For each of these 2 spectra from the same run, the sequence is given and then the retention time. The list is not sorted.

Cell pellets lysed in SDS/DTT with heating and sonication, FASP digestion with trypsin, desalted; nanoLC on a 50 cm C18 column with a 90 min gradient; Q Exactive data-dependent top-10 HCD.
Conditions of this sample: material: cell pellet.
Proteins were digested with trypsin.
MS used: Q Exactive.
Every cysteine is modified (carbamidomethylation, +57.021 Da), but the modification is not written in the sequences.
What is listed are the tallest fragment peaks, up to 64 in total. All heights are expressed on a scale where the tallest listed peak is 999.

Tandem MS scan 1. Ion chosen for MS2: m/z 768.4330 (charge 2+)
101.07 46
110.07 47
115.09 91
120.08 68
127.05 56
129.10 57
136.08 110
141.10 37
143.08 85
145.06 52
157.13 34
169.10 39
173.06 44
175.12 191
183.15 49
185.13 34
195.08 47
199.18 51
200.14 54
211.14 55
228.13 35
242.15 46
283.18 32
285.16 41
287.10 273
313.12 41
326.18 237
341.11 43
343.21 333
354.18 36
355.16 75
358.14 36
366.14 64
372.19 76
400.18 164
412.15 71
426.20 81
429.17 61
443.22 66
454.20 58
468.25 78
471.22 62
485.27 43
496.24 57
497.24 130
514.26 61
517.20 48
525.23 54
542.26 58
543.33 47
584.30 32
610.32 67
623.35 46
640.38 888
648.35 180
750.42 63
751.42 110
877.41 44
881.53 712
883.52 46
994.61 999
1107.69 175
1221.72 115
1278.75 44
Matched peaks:
m/z 175.12: y(1) +R
m/z 343.21: y(3) +PA
m/z 543.33: y(5) +SI
m/z 640.38: y(6) +P
m/z 881.53: y(8) +IQ
m/z 994.61: y(9) +L
m/z 1107.69: y(10) +I
m/z 1221.72: y(11) +N
m/z 1278.75: y(12) +G
m/z 143.08: b(2) +AA
m/z 429.17: b(5) +N[+0.9840]GN
m/z 542.26: b(6) +I
m/z 326.18: y(3)-NH3
m/z 623.35: y(6)-NH3
m/z 751.42: y(7)-NH3
m/z 412.15: b(5)-NH3
m/z 525.23: b(6)-NH3
m/z 750.42: b(8)-H2O
m/z 115.09: a(2)
m/z 514.26: a(6)
m/z 141.10: internal PA-CO
m/z 145.06: internal N[+0.9840]G-CO
m/z 169.10: internal PA
m/z 173.06: internal N[+0.9840]G
m/z 183.15: internal IP-CO
m/z 200.14: internal NI-CO
m/z 211.14: internal IP
m/z 228.13: internal NI
m/z 242.15: internal IQ
m/z 285.16: internal GNI
m/z 287.10: internal N[+0.9840]GN
m/z 358.14: internal AN[+0.9840]GN
m/z 400.18: internal N[+0.9840]GNI
m/z 101.07: immonium Q
Possible identities:
#1 AAN[+0.9840]GNILIQPSIPAR (high, 98%)
Recorded at 51.9 min

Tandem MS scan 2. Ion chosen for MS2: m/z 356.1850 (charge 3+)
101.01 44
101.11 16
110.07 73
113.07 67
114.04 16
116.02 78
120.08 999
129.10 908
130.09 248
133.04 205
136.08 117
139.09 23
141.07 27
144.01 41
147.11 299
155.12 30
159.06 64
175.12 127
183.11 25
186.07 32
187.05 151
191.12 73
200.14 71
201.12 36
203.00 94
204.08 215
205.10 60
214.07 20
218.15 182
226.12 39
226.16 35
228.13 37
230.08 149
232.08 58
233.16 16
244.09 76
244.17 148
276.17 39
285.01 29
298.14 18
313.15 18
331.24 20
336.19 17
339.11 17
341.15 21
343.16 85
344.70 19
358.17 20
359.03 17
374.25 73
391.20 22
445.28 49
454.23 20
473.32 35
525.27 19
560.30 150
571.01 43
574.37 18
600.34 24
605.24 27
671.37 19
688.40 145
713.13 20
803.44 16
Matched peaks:
m/z 147.11: y(1) +K
m/z 218.15: y(2) +A
m/z 331.24: y(3) +L
m/z 445.28: y(4) +N
m/z 560.30: y(5) +D
m/z 688.40: y(6) +K
m/z 344.70: y(6)++
m/z 232.08: b(2) +CA
m/z 129.10: y(1)-H2O
m/z 130.09: y(1)-NH3
m/z 200.14: y(2)-H2O
m/z 201.12: y(2)-NH3
m/z 671.37: y(6)-NH3
m/z 336.19: y(6)-NH3++
m/z 214.07: b(2)-H2O
m/z 605.24: b(5)-NH3
m/z 133.04: a(1)
m/z 204.08: a(2)
m/z 228.13: internal NL
m/z 230.08: internal DN
m/z 276.17: internal FK
m/z 343.16: internal DNL
m/z 358.17: internal KDN
m/z 391.20: internal FKD
m/z 101.11: immonium K
m/z 120.08: immonium F
Possible identities:
#1 CAFKDNLAK (high, 99%)
Recorded at 23.9 min